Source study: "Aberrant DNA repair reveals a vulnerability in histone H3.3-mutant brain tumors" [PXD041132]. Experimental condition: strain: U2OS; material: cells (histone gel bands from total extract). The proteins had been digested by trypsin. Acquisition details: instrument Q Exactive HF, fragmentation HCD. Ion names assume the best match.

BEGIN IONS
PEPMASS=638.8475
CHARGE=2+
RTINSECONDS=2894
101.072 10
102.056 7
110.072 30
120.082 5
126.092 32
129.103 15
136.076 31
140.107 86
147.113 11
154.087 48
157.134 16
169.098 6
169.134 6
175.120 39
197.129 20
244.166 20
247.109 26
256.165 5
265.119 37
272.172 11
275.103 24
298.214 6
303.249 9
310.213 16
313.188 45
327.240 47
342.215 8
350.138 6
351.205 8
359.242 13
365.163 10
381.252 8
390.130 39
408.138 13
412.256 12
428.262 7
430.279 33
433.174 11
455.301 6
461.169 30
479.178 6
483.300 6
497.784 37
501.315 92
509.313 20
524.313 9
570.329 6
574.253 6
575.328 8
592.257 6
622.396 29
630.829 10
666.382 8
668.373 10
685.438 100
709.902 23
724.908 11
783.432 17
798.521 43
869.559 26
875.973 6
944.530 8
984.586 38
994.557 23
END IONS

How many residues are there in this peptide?
Length: 10 residues.

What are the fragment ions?
102.056 (a1), 136.076 (immonium Y), 175.120 (y1), 256.165 (internal K[Propionyl]A), 265.119 (a2), 275.103 (b2-H2O), 298.214 (internal LK[Propionyl]), 342.215 (y2-NH3), 350.138 (internal YDA), 359.242 (y2), 390.130 (b3-H2O), 408.138 (b3), 430.279 (y3), 461.169 (b4-H2O), 479.178 (b4), 501.315 (y4), 574.253 (b5-H2O), 592.257 (b5), 685.438 (y5), 798.521 (y6), 869.559 (y7), 984.586 (y8)

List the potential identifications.
EYDALK[Propionyl]AAK[Propionyl]R
Posterior probability: 90%
Also possible: n/a

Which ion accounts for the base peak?
m/z 685.438 is labelled y5, which refers to the last 5 residues (KAAKR), charge 1+.

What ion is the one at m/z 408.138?
The ion observed at m/z 408.138 is b3. It represents the first 3 residues (EYD), charge 1+.

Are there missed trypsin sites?
None were missed.

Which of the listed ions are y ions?
y1, y2, y3, y4, y5, y6, y7 and y8.